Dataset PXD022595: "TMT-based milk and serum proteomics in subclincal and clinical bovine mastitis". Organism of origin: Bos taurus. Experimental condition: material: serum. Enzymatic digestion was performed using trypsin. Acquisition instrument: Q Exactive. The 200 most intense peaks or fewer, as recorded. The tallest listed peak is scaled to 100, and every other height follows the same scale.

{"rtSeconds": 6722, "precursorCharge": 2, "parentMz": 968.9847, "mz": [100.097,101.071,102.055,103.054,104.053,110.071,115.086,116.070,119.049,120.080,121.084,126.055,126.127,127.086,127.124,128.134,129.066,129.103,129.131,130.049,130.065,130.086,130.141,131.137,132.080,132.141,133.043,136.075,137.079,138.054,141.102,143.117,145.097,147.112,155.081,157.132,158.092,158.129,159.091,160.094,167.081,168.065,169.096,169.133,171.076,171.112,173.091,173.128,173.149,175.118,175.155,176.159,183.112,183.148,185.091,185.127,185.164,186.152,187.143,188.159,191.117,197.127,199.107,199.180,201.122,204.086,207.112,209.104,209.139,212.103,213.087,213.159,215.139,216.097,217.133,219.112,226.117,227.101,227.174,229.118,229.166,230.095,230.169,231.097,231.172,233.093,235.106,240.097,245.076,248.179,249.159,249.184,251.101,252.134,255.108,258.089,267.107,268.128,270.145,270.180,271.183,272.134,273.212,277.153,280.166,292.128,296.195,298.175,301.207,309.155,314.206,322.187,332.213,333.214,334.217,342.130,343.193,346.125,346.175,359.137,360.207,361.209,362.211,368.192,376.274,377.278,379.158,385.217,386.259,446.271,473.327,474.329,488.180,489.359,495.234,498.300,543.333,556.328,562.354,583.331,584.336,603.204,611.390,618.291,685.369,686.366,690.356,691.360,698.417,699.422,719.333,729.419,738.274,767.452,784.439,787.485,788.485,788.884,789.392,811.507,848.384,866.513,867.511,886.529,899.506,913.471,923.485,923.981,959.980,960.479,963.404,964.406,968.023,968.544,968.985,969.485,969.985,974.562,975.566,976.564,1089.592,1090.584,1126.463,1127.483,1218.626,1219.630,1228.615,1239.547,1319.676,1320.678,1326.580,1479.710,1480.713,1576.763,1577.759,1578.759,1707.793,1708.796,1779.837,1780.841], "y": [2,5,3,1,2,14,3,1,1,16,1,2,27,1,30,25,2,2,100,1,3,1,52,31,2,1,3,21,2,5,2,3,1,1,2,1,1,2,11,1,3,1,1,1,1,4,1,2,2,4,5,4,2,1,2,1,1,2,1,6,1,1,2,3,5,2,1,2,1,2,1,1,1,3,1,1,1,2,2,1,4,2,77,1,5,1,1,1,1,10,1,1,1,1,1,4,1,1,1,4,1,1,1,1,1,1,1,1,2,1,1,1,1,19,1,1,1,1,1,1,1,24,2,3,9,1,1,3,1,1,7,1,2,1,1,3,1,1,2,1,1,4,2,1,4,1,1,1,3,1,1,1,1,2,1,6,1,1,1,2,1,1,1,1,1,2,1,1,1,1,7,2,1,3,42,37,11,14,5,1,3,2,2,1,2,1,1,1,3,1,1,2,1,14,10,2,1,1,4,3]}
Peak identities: E immonium = 102.055 | M immonium = 104.053 | tag reporter = 126.127 | tag reporter = 127.124 | tag reporter = 128.134 | tag reporter = 129.131 | tag reporter = 130.141 | tag reporter = 131.137 | tag reporter isotope = 132.141 | C(cam) immonium = 133.043 | Y immonium = 136.075 | Y immonium isotope = 137.079 | y1-NH3 = 158.092 | y1 = 175.118 | tag ion = 230.169 | tag ion isotope = 231.172 | y2-NH3 = 255.108 | y2 = 272.134 | internal-LSL-H2O = 296.195 | internal-LSL = 314.206 | a1 = 333.214 | a1 isotope = 334.217 | internal-TED = 346.125 | internal-PC[Carbamidomethyl]T = 359.137 | b1 = 361.209 | b1 isotope = 362.211 | y3-NH3 = 368.192 | y3 = 385.217 | internal-PC[Carbamidomethyl]TE = 488.180 | y4 = 498.300 | internal-PC[Carbamidomethyl]TED = 603.204 | y5 = 611.390 | b3 = 618.291 | y6 = 698.417 | y6 isotope = 699.422 | b4 = 719.333 | y13++ = 788.884 | y13++ isotope = 789.392 | y7 = 811.507 | b5 = 848.384 | parent-H2O++ = 959.980 | parent-H2O++ isotope = 960.479 | b6 = 963.404 | b6 isotope = 964.406 | parent++ = 968.985 | parent++ isotope = 969.485 | parent++ 2nd isotope = 969.985 | y8 = 974.562 | y8 isotope = 975.566 | y8 2nd isotope = 976.564 | y9 = 1089.592 | b7 = 1126.463 | y10 = 1218.626 | y10 isotope = 1219.630 | b8 = 1239.547 | y11 = 1319.676 | y11 isotope = 1320.678 | b9 = 1326.580 | y12 = 1479.710 | y12 isotope = 1480.713 | y13 = 1576.763 | y13 isotope = 1577.759 | y13 2nd isotope = 1578.759
Putative peptide: [TMT6plex]-MPC[Carbamidomethyl]TEDYLSLILN[Ammonia-loss]R, 75%
Measured neutral mass: 1935.955 Da